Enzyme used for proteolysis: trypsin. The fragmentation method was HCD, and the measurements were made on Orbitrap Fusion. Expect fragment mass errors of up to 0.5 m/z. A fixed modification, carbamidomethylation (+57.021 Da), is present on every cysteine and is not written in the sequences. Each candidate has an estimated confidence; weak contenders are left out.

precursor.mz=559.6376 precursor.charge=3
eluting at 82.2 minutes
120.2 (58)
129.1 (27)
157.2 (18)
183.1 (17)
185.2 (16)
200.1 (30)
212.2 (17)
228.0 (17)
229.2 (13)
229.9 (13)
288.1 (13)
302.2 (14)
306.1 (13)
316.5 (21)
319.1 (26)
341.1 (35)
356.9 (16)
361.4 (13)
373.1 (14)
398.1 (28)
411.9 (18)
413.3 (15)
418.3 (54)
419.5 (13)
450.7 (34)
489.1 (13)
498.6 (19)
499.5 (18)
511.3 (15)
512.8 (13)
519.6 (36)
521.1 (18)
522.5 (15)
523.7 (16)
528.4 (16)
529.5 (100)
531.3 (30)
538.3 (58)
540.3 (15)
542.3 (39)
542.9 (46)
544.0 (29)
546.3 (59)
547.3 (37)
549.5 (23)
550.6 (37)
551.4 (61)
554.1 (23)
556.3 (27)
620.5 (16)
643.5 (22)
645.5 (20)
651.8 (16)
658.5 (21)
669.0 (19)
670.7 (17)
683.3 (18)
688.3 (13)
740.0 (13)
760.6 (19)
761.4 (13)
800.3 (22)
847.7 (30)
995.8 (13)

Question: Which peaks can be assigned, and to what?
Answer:
ion	m/z
y(5)	546.3
immonium F	120.2
y(4)	418.3
b(3)	341.1
a(2)	200.1
y(3)	319.1
y(6)	645.5
y(13)++	669.0
y(7)	760.6
b(7)	683.3
y(1)-H2O	157.2
b(2)	228.0
y(5)-H2O	528.4
y(3)-NH3	302.2

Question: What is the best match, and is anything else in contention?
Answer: NLLATGLFSDVQVSGR
Est. probability: 99%

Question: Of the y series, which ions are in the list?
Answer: y3, y4, y5, y6, y7 and y13.

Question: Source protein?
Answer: Outer membrane protein assembly factor BamA (bamA, A0A2N9ASX0), residues 79 to 94.

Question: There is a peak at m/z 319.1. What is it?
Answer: mz=319.1; ion=y(3); description=the last 3 residues (SGR), charge 1+

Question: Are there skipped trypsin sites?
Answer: There are none.